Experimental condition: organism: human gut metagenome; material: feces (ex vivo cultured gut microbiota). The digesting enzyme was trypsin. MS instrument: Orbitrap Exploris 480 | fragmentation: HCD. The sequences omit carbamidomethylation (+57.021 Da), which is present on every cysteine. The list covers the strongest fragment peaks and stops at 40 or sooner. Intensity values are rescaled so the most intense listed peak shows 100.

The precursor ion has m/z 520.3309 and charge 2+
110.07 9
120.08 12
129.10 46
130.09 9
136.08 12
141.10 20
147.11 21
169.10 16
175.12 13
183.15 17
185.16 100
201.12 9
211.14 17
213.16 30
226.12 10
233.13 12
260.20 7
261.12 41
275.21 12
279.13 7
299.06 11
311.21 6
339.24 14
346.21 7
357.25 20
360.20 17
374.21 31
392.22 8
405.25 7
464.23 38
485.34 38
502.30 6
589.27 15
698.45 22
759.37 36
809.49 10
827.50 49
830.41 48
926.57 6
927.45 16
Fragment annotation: 147.11: y1 +K, 275.21: y2 +K, 485.34: y4 +PI, 698.45: y7 +GGV, 827.50: y8 +E, 926.57: y9 +V, 213.16: b2 +LV, 129.10: y1-H2O, 130.09: y1-NH3, 809.49: y8-H2O, 405.25: y8-H2O 2+, 185.16: a2, 339.24: internal-PIK
Best hit: LVEGGVPIKK
Match probability: 0.99
Elemental formula: C48H86N12O13; Calculated mass: 1038.6437 Da; Bond coverage: 6 of 9; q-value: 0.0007; Stretches of unproven order: G4-V6, P7-I8
Probably co-isolated: IPAGINDGQR, 2+, precursor 520.78. Ions: 175.12: y1, 211.14: b2, 360.20: y3, 589.27: y5, 759.37: y7, 830.41: y8